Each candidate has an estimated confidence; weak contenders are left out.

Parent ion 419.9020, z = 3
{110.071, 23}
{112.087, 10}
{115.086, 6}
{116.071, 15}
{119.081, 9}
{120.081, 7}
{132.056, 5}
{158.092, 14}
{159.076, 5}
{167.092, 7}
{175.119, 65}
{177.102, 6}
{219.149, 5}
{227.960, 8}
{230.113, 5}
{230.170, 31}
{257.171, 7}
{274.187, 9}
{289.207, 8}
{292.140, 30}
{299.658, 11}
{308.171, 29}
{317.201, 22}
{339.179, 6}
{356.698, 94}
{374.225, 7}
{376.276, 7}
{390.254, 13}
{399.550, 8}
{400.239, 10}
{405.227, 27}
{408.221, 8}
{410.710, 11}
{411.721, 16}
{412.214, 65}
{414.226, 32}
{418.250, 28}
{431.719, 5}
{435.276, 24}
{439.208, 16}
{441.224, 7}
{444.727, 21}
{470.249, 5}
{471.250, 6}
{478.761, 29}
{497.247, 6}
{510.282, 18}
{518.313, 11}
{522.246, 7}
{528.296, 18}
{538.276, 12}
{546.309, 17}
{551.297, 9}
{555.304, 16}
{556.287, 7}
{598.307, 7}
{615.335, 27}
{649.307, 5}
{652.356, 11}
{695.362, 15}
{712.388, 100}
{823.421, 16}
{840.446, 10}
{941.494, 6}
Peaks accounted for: y1 +R 175.12; y2 +V 274.19; y4 +H[Carbamidomethyl]F 615.34; y4++ 308.17; y5 +P 712.39; y5++ 356.70; y6 +Q 840.45; y7 +T 941.49; y7++ 471.25; b1 +[TMT6plex]-S 317.20; b2 +T 418.25; b3 +Q 546.31; y1-NH3 158.09; y4-NH3 598.31; y4-NH3++ 299.66; y5-NH3 695.36; y6-NH3 823.42; y6-NH3++ 412.21; b2-H2O 400.24; b3-H2O 528.30; b5-NH3++ 410.71; a1 289.21; a2 390.25; a3 518.31; p-NH3+++ 414.23; int. TQ 230.11; int. PH[Carbamidomethyl] 292.14; int. PH[Carbamidomethyl]F 439.21; int. H[Carbamidomethyl]FV 441.22; int. PH[Carbamidomethyl]FV 538.28; H immonium 110.07; R-NH3 immonium 112.09; F immonium 120.08; whole tag 230.17
Proposed sequence: [TMT6plex]-STQPH[Carbamidomethyl]FVR
Estimated probability: 0.75
Measured neutral mass: 1256.684 Da

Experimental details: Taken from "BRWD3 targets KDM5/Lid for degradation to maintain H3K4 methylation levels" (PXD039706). Organism: Drosophila melanogaster. Sample details: material: embryos; time: 18-24 h after egg laying; extract: anti-HA immunoprecipitation; mixed conditions: BRWD3-HA IP and Oregon-R control IP, 3 replicates each. For digestion, trypsin was used. Acquisition details: instrument Orbitrap Fusion, fragmentation HCD.